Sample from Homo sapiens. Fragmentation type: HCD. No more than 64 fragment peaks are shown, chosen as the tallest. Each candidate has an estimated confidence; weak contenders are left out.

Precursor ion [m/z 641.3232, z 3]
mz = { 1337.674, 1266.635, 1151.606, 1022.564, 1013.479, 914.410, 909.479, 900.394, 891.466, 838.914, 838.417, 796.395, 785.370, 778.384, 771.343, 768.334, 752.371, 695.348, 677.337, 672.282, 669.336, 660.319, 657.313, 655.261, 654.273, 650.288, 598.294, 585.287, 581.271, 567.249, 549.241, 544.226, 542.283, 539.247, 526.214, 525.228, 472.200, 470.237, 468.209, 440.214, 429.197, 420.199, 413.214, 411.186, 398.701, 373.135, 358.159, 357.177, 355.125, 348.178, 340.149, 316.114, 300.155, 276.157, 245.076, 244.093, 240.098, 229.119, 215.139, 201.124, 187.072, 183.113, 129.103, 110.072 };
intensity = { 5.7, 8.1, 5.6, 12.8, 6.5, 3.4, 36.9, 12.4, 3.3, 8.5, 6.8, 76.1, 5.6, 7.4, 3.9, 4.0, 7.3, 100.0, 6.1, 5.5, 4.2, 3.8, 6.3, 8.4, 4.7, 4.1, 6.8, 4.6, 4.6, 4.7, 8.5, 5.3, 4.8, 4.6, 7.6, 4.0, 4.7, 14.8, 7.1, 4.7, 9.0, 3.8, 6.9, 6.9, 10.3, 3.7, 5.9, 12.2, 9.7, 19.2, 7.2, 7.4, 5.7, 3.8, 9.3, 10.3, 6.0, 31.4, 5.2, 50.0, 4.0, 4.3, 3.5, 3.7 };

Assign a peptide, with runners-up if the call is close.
{"VEQDLADELITPQGHEK": "99%"}

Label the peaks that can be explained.
110.07 → H immonium
129.10 → y1-H2O
187.07 → int AD
201.12 → a2
215.14 → int IT
229.12 → b2
244.09 → int QD
245.08 → int DE
276.16 → y2
300.16 → int DLA
316.11 → int ADE
340.15 → b3-NH3
348.18 → y6++
355.13 → int EQD-H2O
357.18 → b3
358.16 → int DEL
373.14 → int EQD
398.70 → y7++
413.21 → y3
420.20 → int PQGH
429.20 → int LADE
470.24 → y4
472.20 → b4
549.24 → int PQGHE
581.27 → y5-NH3
585.29 → b5
598.29 → y5
669.34 → y12++
677.34 → y6-H2O
695.35 → y6
778.38 → y7-H2O
796.40 → y7
838.42 → y15-H2O++
838.91 → y15-NH3++
891.47 → y8-H2O
900.39 → b8
909.48 → y8
1013.48 → b9
1022.56 → y9
1151.61 → y10
1266.64 → y11
1337.67 → y12